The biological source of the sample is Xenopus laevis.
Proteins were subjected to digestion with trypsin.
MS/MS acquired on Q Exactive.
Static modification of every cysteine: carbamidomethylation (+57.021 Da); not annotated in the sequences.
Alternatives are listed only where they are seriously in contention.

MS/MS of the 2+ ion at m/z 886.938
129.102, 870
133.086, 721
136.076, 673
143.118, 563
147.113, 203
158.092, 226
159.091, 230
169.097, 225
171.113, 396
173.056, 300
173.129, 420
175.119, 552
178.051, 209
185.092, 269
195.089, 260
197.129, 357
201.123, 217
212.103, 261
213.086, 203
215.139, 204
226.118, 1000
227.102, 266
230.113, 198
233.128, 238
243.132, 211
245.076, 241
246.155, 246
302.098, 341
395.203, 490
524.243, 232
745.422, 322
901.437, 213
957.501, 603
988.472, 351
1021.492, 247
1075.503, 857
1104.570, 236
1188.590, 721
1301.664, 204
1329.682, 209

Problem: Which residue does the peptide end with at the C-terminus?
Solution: R = arginine.

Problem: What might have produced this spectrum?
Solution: AVGDEILSSTYLEGYR - 99%

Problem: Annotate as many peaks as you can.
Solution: y(9) = 1075.503; y(10) = 1188.590; imm. Y = 136.076; a(2) = 143.118; y(1) = 175.119; y(3) = 395.203; b(2) = 171.113; y(8) = 988.472; GDE internal = 302.098; y(4) = 524.243; y(1)-NH3 = 158.092; y(7) = 901.437; y(11) = 1301.664

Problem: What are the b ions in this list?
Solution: b2.

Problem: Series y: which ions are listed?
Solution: y1, y3, y4, y7, y8, y9, y10 and y11.

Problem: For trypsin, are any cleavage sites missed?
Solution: Zero missed sites.

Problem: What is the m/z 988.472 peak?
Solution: The signal at m/z 988.472 is annotated y(8): the last 8 residues (STYLEGYR), charge 1+.